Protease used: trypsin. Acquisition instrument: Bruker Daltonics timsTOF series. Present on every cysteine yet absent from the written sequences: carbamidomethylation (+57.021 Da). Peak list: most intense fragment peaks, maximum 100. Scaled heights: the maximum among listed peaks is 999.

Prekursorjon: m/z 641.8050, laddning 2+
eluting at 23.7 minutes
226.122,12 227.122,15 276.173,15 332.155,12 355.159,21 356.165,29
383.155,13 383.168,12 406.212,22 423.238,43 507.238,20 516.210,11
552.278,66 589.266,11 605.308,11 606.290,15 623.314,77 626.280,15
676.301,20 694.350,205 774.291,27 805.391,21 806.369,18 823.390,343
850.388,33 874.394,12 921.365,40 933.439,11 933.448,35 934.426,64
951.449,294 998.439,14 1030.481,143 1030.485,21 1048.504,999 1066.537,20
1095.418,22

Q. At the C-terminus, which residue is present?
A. R, arginine.

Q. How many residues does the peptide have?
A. Residues: 11.

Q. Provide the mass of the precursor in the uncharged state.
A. From (m/z − 1.00728) × 2 we get 1281.595 Da.

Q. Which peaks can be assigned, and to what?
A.
mz,ion
332.16,b3
355.16,internal PQE
406.21,y3-NH3
423.24,y3
552.28,y4
589.27,b5
605.31,y5-H2O
606.29,y10++
623.31,y5
626.28,internal PQEAAE
694.35,y6
805.39,y7-H2O
806.37,y7-NH3
823.39,y7
933.44,y8-H2O
934.43,y8-NH3
951.45,y8
1030.49,y9-H2O
1048.50,y9

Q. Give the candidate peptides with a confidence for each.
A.
* AYPQEAAEFTR | almost certain

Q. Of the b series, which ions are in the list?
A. b3 and b5.

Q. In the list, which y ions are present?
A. y3, y4, y5, y6, y7, y8, y9 and y10.